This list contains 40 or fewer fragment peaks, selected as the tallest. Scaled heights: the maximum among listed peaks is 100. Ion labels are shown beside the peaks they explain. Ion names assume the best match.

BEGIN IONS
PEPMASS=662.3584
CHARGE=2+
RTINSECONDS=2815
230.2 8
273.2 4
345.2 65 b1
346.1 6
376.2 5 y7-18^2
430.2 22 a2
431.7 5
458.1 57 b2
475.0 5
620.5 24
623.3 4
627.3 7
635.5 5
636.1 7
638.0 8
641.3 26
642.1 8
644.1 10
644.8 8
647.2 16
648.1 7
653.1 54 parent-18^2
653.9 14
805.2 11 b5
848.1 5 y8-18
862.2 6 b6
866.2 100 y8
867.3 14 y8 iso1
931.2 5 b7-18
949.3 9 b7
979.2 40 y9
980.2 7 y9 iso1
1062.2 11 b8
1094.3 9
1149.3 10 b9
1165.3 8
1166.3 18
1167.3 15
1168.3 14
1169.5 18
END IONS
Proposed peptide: [TMT6plex]-DIPSYGSLSR
Estimated confidence: 99%
Calculated monoisotopic mass: 1322.7033 Da
Precursor mass error: -0.8 ppm
Cleavages seen: 7 of 9
Protein match: Splicing regulator ARVCF (Arvcf, P98203)
Species: Mus musculus
Residues whose order the peaks leave open: P3-Y5

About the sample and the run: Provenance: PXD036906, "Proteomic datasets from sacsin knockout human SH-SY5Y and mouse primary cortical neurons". Sample source (organism): Mus musculus. The digest was prepared with trypsin. Fragmentation = CID. Fragment masses are of low resolution, good to about 0.5 m/z.